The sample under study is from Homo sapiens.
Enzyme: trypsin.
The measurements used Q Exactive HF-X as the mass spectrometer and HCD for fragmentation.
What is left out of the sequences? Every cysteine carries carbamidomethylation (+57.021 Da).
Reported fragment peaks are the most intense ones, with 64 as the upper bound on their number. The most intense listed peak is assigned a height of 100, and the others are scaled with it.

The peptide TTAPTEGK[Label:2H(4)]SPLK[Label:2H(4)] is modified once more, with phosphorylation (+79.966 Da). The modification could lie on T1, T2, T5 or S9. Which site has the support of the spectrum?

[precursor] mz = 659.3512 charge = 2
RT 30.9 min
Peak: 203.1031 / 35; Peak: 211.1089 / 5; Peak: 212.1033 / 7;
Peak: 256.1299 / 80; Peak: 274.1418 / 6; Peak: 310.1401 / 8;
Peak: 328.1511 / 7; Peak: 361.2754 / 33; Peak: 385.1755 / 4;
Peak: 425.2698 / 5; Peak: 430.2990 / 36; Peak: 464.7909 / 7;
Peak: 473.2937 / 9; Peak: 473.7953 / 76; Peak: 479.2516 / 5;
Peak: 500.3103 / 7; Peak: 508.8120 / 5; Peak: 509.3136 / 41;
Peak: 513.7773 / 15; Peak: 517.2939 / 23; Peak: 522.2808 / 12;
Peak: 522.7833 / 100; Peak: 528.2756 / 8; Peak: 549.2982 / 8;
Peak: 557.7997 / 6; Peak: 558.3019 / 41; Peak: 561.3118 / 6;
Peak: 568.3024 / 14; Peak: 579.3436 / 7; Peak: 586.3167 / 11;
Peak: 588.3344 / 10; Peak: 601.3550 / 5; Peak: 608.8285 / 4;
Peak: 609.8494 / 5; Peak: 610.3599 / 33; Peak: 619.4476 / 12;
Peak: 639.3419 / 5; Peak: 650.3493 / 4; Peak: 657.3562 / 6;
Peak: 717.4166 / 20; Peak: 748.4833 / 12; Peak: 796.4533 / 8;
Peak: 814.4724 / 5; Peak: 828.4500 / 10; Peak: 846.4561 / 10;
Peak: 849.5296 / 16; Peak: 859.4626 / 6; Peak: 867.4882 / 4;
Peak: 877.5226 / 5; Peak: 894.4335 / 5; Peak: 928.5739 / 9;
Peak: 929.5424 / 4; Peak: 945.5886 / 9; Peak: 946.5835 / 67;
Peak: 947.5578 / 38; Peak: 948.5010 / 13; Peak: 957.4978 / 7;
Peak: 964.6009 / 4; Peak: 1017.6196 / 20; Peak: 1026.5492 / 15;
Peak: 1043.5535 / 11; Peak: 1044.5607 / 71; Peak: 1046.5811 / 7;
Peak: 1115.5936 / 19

The modification sits at S9, so the peptide is TTAPTEGK[Label:2H(4)]S[Phospho]PLK[Label:2H(4)]. Putting the modification on S9 matches y4 at 528.2756, y6 at 717.4166 and y7 at 846.4561; putting it on T5 does not. y9++ at 522.7833, y10++ at 558.3019 and y9 at 1044.5607 can be matched with the modification on S9, but not with it on T2. A modification at S9 accounts for y9++ at 522.7833, y10++ at 558.3019 and y9 at 1044.5607, whereas one at T1 does not.

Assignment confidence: very high
Fragment matches:
  203.1031 b2
  256.1299 b3-H2O
  274.1418 b3
  310.1401 int. PTE-H2O
  328.1511 int. PTE
  361.2754 y3
  385.1755 int. PTEG
  425.2698 y8-H3PO4++
  430.2990 y4-H3PO4
  473.7953 y9-H3PO4++
  509.3136 y10-H3PO4++
  513.7773 y9-H2O++
  517.2939 int. PTEGK[Label:2H(4)]
  522.7833 y9++
  528.2756 y4
  549.2982 y10-H2O++
  558.3019 y10++
  608.8285 y11++
  610.3599 precursor-H3PO4++
  650.3493 precursor-H2O++
  717.4166 y6
  748.4833 y7-H3PO4
  828.4500 y7-H2O
  846.4561 y7
  849.5296 y8-H3PO4
  946.5835 y9-H3PO4
  1017.6196 y10-H3PO4
  1026.5492 y9-H2O
  1044.5607 y9
  1115.5936 y10